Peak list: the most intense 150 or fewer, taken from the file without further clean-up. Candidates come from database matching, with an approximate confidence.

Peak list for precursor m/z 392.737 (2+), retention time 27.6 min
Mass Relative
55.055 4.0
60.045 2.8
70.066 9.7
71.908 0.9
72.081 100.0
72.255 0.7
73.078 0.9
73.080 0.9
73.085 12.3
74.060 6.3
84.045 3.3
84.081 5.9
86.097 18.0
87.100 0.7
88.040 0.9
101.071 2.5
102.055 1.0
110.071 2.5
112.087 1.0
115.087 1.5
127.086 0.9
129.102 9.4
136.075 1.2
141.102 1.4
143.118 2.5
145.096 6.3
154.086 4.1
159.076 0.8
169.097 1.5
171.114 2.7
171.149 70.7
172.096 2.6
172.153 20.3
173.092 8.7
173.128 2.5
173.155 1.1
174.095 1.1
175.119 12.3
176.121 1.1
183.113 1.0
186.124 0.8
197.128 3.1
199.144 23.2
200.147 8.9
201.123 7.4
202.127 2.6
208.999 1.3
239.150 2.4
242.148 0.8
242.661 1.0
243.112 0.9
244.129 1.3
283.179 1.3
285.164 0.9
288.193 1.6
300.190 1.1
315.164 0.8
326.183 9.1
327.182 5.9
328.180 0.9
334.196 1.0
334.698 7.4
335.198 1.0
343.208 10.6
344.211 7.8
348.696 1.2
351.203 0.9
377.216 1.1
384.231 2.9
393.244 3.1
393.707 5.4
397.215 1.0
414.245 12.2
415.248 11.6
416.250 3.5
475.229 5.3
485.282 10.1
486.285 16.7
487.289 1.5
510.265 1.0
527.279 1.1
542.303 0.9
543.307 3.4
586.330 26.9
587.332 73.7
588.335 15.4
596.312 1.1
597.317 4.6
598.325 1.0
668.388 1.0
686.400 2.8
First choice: VVTAAPAR
Probability: 99%
Mods: none
Molecular formula: C34H61N11O10
Share of listed intensity explained: 55%
Bonds covered: 5 of 7
From protein: ElaA protein (RAM_10440, A0A9R0NTV8)
Location: 78-85
Species: Amycolatopsis mediterranei
Precursor neutral mass: 783.459 Da
Order not shown by the fragments: P6-A7
Interpreted peaks:
- imm V, 72.08
- a2, 171.15
- y6, 586.33
- b2, 199.14
- a2 isotope, 172.15
- y1, 175.12
- y4, 414.25
- y3, 343.21
- y5, 485.28
- imm P, 70.07
- y3-NH3, 326.18
- internal TA, 173.09
- internal VT, 201.12
- imm T, 74.06
- internal TA-CO, 145.10
- internal VT isotope, 202.13
- internal VT-CO, 173.13
- internal AP, 169.10
- internal AP-CO, 141.10
- internal TAA, 244.13
- b3, 300.19
- y1 isotope, 176.12
- internal TA isotope, 174.10
- a2 2nd isotope, 173.16
- imm R-NH3, 112.09
- y4-NH3, 397.22
- internal VT-H2O, 183.11
- y7-H2O++, 334.20

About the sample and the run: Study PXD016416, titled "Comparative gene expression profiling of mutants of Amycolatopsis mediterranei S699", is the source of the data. The specimen is from Amycolatopsis mediterranei S699. Recorded for this sample: material: cells. The sample was digested using trypsin. The measurements were made on Q Exactive.